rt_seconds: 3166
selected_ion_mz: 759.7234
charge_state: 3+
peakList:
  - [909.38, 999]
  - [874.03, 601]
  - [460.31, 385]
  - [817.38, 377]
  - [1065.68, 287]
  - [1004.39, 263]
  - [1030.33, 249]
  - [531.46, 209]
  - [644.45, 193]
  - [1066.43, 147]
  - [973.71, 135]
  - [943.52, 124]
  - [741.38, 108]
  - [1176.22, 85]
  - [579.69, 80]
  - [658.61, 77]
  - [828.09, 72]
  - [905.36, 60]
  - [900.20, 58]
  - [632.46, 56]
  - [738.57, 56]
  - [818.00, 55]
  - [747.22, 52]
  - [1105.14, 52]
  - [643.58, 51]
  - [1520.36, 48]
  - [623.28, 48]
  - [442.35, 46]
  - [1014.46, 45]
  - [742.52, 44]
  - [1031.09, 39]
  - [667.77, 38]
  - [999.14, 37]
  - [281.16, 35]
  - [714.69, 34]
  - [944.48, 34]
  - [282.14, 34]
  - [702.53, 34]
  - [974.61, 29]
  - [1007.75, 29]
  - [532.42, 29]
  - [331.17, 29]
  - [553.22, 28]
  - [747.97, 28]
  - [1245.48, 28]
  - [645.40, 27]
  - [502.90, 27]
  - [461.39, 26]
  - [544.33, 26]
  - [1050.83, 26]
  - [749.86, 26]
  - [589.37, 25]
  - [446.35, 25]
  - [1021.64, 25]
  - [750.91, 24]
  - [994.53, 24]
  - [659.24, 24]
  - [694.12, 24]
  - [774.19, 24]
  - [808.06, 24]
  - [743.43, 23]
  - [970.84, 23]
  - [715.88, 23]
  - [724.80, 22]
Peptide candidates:
1) VYGPDGGQMVTASADALIAEIAK, very high, 99%
Mods: none; Formula: C99H161N25O34S; Calculated mass: 2276.1358 Da; Matched intensity: 63%; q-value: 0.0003; Order taken from the database: V1-G6, G7-Q8, D15-L17
Assigned peaks: 909.38: b(19) 2+, 460.31: y(4), 817.38: b(17) 2+, 1065.68: b(22) 2+, 1004.39: b(10), 1030.33: b(21) 2+, 531.46: y(5), 644.45: y(6), 973.71: b(20) 2+, 943.52: y(9), 1176.22: b(12), 579.69: b(12)-H2O 2+, 905.36: b(9), 632.46: b(13) 2+, 1014.46: y(10), 667.77: b(14) 2+, 944.48: y(9) iso1, 532.42: y(5) iso1, 331.17: y(3), 553.22: b(11) 2+, 645.40: y(6) iso1, 461.39: y(4) iso1, 589.37: b(6), 774.19: b(8)

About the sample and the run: The study covers Acetobacterium wieringae and Anaerotignum neopropionicum DSM 3847. Conditions of this sample: strain: Acetobacterium wieringae strain JM + Anaerotignum neopropionicum DSM 3847; material: cell pellet; treatment: carbon monoxide with 20 mM acetate; medium: basal medium with 1 mM formate, 0.1 g/L yeast extract, 20 mM acetate, CO/N2/CO2 (50:30:20) headspace; time: day 4; extract: SDS lysate, in-gel trypsin digest; fraction: gel slice 1. Proteins were cut into peptides with trypsin. Instrument and fragmentation method: LTQ Orbitrap, CID. Low-resolution MS/MS; allow 0.5 m/z on fragment masses.